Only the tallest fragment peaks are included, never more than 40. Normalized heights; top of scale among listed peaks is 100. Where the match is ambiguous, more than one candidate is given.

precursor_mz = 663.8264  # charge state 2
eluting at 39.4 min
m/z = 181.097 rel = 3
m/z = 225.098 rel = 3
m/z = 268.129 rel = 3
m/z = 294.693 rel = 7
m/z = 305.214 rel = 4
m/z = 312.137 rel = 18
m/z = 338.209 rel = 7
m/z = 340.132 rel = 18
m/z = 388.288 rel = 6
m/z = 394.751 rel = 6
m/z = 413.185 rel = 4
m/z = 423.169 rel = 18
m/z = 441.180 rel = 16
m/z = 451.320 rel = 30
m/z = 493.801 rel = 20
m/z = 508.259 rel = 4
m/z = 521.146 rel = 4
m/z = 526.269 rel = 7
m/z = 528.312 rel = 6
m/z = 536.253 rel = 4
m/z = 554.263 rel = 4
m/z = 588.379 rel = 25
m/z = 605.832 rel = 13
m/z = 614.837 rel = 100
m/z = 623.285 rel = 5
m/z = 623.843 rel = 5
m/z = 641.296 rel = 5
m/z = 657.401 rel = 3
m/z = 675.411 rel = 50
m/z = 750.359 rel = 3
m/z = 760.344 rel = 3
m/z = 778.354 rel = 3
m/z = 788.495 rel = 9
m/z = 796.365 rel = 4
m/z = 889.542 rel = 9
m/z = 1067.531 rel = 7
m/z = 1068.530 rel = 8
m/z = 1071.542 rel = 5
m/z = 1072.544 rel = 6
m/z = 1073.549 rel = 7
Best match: (ac)-MS(ph)PTISHK(tmtpro) (99%)
Calculated monoisotopic mass: 1325.6375 Da | Error: +0.5 ppm | Intensity explained: 68% | Bonds covered: 6 of 7 | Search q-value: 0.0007 | Protein's organism: Homo sapiens | Neutral mass: 1325.638 Da
Peak labels: 225.098 is internal SH, 305.214 is cleaved tag, 340.132 is b3-H3PO4, 394.751 is y4++, 441.180 is b4-H3PO4, 451.320 is y1, 493.801 is y6++, 521.146 is b4-H2O, 528.312 is y7-H3PO4++, 554.263 is b5-H3PO4, 588.379 is y2, 614.837 is parent-H3PO4++, 641.296 is b6-H3PO4, 657.401 is y3-H2O, 675.411 is y3, 778.354 is b7-H3PO4, 788.495 is y4, 889.542 is y5

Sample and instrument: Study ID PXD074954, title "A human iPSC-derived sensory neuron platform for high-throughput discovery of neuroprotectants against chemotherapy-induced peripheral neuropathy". Taxonomy: Homo sapiens. Conditions of this sample: run type: fraction series; extract: Fe-NTA phosphopeptide enrichment; fraction: 11. Proteolytic enzyme: trypsin. Fragmentation by HCD; spectra measured on Orbitrap Ascend.